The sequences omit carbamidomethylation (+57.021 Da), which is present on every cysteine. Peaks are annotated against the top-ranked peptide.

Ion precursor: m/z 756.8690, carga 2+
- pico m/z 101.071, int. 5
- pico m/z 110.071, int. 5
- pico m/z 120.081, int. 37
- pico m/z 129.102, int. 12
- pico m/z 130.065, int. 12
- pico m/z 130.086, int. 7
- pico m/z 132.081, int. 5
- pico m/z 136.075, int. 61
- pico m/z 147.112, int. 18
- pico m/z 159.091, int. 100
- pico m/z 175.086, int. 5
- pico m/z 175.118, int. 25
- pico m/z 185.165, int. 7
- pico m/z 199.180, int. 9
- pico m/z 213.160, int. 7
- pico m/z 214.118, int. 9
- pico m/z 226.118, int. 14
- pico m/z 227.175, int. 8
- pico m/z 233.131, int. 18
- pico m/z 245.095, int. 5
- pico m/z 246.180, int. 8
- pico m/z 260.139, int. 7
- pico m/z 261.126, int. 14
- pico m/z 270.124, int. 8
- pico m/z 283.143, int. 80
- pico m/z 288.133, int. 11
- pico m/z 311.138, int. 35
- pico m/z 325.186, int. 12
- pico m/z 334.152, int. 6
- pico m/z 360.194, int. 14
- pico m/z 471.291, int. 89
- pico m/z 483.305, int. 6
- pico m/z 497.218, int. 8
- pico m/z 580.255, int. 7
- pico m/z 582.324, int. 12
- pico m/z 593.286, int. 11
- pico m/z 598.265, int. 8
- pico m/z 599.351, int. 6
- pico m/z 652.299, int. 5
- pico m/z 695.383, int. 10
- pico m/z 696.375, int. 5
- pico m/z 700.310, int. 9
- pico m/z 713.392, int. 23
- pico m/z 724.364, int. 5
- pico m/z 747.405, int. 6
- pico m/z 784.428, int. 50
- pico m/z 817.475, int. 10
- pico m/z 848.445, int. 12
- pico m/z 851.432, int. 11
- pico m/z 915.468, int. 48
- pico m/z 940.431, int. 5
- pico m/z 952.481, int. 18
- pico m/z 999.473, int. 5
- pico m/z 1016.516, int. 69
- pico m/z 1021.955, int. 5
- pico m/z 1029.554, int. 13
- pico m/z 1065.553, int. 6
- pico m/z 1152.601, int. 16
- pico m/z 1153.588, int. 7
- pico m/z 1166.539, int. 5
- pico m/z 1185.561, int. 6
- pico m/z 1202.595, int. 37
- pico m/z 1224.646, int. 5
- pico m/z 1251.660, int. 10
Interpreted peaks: 159.091 -> imm(W); 471.291 -> y4; 283.143 -> a2; 1016.516 -> y9; 136.075 -> imm(Y); 784.428 -> y7; 915.468 -> y8; 1202.595 -> y10; 120.081 -> imm(F); 311.138 -> b2; 713.392 -> y6; 147.112 -> y1; 226.118 -> internal-QP; 129.102 -> y1-18; 582.324 -> y5-17; 325.186 -> internal-PQV; 593.286 -> y10-17(2+); 288.133 -> internal-WT; 598.265 -> b4; 497.218 -> b3; 270.124 -> internal-WT-18; 246.180 -> y2; 130.086 -> y1-17; 260.139 -> internal-WT-28; 580.255 -> b4-18; 599.351 -> y5; 334.152 -> internal-FW; 1185.561 -> y10-17; 101.071 -> imm(Q)
Proposed peptides:
  YFWTMANQPQVK, 0.99
Formula: C71H101N17O18S; Share of listed intensity explained: 71%; Bond coverage: 9 of 11; Order taken from the database: Y1-F2, P9-Q10
Looks chimeric with: M[+15.9949]IVSITGATGFVGSR/2 at m/z 756.40, with 175.118 -> y1; 261.126 -> b2; 360.194 -> b3; 851.432 -> y9; 952.481 -> y10; 1152.601 -> y12; 1251.660 -> y13

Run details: Species sampled: Marchantia polymorpha. The sample: run type: fraction series; material: thallus with rhizoids; pooled conditions: Tak-1, Tak-2, Mpfer-1, Mpmri-1; extract: strong cation exchange fractionation; fraction: SCX fraction 8. Proteins were digested with trypsin. Recorded with HCD fragmentation (instrument: Q Exactive Plus).